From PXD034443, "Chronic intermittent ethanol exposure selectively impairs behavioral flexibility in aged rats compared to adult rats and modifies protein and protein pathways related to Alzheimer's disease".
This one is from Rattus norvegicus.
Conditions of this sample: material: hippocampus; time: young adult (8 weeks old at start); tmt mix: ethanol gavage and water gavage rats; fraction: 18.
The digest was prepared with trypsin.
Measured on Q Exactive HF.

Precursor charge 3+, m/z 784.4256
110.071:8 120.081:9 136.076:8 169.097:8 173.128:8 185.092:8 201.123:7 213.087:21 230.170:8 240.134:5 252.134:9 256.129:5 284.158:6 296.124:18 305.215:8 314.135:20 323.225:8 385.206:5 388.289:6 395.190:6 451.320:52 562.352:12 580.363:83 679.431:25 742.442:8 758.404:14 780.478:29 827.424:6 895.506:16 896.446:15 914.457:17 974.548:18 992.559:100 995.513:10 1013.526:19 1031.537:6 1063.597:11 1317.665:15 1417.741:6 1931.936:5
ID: ISTATNAVSSVVSAAPDTVEK(+304.21)
Certainty: 99%
Molecular formula: C94[13C]7H172N24[15N]2O37
Monoisotopic mass: 2350.2552 Da
Mass error: -0.1 ppm
Matched intensity: 80%
Backbone bonds with an ion: 10 of 20
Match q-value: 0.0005
From protein: Ankyrin-3 (Ank3, O70511)
Position in protein: 1744-1764
Order not shown by the fragments: I1-S2, T3-V8, S9-V11, V12-A14
Ions assigned:
110.071 8 ?
120.081 9 ?
136.076 8 ?
169.097 8 internal-AP
173.128 8 a2
185.092 8 internal-PD-CO
201.123 7 b2
213.087 21 internal-PD
230.170 8 ?
240.134 5 internal-AAP
252.134 9 ?
256.129 5 ?
284.158 6 b3-H2O
296.124 18 internal-PDT-H2O
305.215 8 intact tag
314.135 20 internal-PDT
323.225 8 ?
385.206 5 ?
388.289 6 ?
395.190 6 ?
451.320 52 y1
562.352 12 y2-H2O
580.363 83 y2
679.431 25 y3
742.442 8 ?
758.404 14 b8
780.478 29 y4
827.424 6 b9-H2O
895.506 16 y5
896.446 15 ?
914.457 17 b10-H2O
974.548 18 y6-H2O
992.559 100 y6
995.513 10 ?
1013.526 19 b11-H2O
1031.537 6 b11
1063.597 11 y7
1317.665 15 ?
1417.741 6 ?
1931.936 5 ?